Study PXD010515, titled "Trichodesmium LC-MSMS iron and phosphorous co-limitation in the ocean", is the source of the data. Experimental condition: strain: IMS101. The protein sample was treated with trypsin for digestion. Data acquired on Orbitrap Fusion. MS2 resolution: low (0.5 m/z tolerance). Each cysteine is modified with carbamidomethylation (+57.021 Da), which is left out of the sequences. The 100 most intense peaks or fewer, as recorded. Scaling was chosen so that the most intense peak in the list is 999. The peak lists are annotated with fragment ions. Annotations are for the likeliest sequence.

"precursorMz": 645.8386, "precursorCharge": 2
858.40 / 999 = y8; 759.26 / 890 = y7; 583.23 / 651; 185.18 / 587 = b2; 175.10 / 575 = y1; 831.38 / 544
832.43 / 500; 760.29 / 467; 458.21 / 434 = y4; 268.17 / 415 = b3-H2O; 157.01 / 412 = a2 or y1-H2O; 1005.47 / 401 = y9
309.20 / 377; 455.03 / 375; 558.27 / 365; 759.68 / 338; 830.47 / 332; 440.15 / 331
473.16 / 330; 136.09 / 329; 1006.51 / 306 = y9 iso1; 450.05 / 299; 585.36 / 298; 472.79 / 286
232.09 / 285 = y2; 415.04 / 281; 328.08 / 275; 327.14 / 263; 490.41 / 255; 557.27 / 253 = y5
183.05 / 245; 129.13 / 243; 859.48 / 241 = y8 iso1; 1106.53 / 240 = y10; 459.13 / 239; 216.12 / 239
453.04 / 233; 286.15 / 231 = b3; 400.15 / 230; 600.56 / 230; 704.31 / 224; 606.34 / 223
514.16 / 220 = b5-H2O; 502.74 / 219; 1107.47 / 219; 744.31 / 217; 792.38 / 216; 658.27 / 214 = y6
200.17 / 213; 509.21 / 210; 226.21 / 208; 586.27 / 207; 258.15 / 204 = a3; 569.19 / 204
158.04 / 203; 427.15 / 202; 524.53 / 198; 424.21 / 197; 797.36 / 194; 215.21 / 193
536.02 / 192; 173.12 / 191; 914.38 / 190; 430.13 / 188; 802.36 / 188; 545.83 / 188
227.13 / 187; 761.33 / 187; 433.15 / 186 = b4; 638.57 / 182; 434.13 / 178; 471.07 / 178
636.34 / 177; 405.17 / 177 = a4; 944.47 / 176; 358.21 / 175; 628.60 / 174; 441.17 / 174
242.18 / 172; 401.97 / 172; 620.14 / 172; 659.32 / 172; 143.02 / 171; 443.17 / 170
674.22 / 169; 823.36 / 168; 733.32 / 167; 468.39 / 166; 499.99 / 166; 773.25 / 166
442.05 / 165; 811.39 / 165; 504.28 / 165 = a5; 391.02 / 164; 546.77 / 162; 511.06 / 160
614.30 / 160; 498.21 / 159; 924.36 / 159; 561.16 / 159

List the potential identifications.
SPTFVTTVPEGR - firm

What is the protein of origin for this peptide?
Tetratricopeptide TPR_2 (Tery_2708, Q111C7), residues 651 to 662.